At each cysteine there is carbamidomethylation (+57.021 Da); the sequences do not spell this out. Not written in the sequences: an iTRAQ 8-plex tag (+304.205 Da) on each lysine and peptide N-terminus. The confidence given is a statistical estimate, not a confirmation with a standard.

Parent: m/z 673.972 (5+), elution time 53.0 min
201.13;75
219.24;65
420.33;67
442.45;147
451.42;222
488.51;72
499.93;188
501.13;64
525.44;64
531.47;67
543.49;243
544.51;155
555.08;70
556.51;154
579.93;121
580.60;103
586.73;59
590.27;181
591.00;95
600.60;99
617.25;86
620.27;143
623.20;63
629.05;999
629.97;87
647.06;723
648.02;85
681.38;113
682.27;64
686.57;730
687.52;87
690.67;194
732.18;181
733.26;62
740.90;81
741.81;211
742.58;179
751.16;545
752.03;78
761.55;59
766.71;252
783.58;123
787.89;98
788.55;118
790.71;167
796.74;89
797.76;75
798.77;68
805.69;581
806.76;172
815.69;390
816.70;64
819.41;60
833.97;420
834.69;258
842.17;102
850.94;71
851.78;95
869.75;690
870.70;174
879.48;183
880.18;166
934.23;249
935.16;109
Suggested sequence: KLEEALSTEGAEENGNSDKK
Conf.: 99%
Elemental formula: C115[13C]28H241N37[15N]4O50
Calculated mass: 3364.8397 Da
Explained intensity: 44%
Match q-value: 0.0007
From protein: Protein phosphatase 1G (Ppm1g, F1LNI5)
Residues: 518-537
Precursor neutral mass: 3364.824 Da
Residues whose order the peaks leave open: K1-E4, E13-N14
What each peak is:
ion	m/z
y2^2+	442.45
y1	451.42
y3^2+	499.93
y4^2+	543.49
b4^2+	555.08
b5^2+	590.27
y5^2+	600.60
y6^2+	629.05
b6^2+	647.06
b7^2+	690.67
b8^2+	740.90
y17^3+ or b9-H2O^2+	796.74
b9^2+	805.69
b10^2+	833.97
b11^2+	869.75
b12^2+	934.23

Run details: Organism of origin: Rattus rattus. The sample: material: INS-1E insulinoma cells; strain: INS-1E. Digestion enzyme: trypsin. MS instrument: LTQ Orbitrap Velos | fragmentation: CID. The fragment scans are low resolution (about ±0.5 m/z).